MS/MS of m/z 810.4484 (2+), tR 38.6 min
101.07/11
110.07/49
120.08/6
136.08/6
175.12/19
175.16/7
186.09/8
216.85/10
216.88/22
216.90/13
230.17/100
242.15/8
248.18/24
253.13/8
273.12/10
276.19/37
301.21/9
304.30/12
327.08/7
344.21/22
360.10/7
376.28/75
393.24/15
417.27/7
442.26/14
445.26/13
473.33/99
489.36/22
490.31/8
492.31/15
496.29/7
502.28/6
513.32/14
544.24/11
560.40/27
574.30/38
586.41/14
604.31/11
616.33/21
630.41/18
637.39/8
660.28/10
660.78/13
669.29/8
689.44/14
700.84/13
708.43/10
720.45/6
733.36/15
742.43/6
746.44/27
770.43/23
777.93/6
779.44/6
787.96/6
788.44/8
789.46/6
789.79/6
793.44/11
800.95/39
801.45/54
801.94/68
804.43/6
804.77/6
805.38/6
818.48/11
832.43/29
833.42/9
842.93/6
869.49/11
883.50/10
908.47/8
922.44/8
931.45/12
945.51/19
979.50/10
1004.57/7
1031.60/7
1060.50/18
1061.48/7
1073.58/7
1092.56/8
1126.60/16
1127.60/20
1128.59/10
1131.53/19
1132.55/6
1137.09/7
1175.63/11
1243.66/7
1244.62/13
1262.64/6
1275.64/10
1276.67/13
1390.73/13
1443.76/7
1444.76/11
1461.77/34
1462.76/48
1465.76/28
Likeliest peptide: (tmt)-NTGNWEEALK(tmt), 99%
Monoisotopic mass: 1618.8721 Da
Precursor error: +6.3 ppm
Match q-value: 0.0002
Source protein: tRNA methyltransferase 10 homolog C (Trmt10c, Q5U2R4)
Location: 360-369
Precursor neutral mass: 1618.882 Da
Residues whose order the peaks leave open: none
Peak assignments: {"376.28": "y1", "489.36": "y2", "560.40": "y3", "689.44": "y4", "818.48": "y5", "1004.57": "y6", "1175.63": "y8", "1276.67": "y9", "344.21": "b1", "445.26": "b2", "502.28": "b3", "616.33": "b4", "931.45": "b6", "1060.50": "b7", "1131.53": "b8", "1244.62": "b9", "417.27": "a2", "801.45": "parent-H2O^2+", "801.94": "parent-NH3^2+", "273.12": "int TGN", "230.17": "cleaved tag"}

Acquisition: Origin (species): Rattus norvegicus. Recorded for this sample: material: adenohypophysis; multiplexed conditions: negative control and GnRH (gonadorelin) treated. Proteolysis: trypsin. The instrument in this experiment was Q Exactive HF; ions were fragmented by HCD.